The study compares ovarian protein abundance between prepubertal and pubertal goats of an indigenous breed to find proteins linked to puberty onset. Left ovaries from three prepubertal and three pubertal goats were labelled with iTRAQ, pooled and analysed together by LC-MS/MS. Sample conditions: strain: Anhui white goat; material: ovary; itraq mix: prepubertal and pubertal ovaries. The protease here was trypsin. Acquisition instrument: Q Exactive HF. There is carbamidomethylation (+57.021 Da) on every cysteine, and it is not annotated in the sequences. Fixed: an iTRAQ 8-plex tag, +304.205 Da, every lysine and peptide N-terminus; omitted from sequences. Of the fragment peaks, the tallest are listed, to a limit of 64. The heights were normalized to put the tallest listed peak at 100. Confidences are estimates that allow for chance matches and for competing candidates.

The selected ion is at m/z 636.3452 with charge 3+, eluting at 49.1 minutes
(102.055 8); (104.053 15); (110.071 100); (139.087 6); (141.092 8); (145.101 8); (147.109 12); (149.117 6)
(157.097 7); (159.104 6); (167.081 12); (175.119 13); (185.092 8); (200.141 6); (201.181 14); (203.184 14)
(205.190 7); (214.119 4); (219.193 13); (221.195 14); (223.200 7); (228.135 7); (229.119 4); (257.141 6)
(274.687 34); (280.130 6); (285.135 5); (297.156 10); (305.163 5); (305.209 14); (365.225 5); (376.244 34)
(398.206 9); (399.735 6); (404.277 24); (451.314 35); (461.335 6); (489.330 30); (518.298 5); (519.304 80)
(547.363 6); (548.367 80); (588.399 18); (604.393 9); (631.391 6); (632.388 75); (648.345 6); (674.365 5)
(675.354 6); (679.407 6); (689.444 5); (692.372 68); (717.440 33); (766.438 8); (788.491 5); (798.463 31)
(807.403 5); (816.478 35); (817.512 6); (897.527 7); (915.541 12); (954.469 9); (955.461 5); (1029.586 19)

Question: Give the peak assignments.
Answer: 175.119: y1 +R, 692.372: y6, 807.403: y7 +D, 954.469: y8 +F, 376.244: b1 +A, 489.330: b2 +I, 588.399: b3 +V, 717.440: b4 +E, 305.163: y2-NH3, 674.365: y6-H2O, 675.354: y6-NH3, 461.335: a2, 689.444: a4, 102.055: E immonium, 110.071: H immonium, 305.209: tag ion

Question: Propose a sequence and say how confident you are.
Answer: {"AIVEVHFDPTTAFR": "99%"}
Apparently also in the isolation window: VDLPSVNLSMPK (3+, m/z 636.70): 451.314: y1, 519.304: b2, 548.367: y2, 632.388: b3, 679.407: y3, 766.438: y4, 816.478: b5, 915.541: b6, 1029.586: b7